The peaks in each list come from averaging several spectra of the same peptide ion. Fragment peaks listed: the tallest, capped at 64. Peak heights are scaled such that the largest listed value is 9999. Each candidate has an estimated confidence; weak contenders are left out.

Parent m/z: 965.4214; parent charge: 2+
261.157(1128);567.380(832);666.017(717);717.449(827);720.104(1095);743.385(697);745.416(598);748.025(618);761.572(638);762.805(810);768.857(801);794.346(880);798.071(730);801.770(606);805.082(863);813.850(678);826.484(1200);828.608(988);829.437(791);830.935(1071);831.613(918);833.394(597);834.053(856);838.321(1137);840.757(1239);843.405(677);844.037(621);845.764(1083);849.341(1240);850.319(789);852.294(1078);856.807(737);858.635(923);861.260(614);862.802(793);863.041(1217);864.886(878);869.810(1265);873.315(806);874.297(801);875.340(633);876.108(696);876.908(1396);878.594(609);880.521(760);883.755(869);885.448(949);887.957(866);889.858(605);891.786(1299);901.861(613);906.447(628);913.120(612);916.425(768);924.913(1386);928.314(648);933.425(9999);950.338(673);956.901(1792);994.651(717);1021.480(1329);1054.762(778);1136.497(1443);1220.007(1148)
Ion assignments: parent-CH4SO^2 = 933.425 | parent-NH3^2 = 956.901 | b11 = 1136.497 | b10 = 1021.480 | y2 = 261.157 | y7 = 794.346 | b15-NH3^2 = 762.805 | b8 = 743.385 | b9 = 906.447
Top hit: TRGAAGTQYDDSNM[+15.9949]GQNK, good, 90%
Mods: oxidation on M14
Chemical formula: C75H120N26O32S
Matched intensity: 28%
From protein: Outer membrane protein TolC (tolC, P02930)
Position in protein: 288-305
Taxon: Escherichia coli
Residues the ladder does not order: T1-Q8, S12-Q16, N17-K18

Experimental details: The specimen is from Escherichia coli. Fragmentation was carried out by HCD.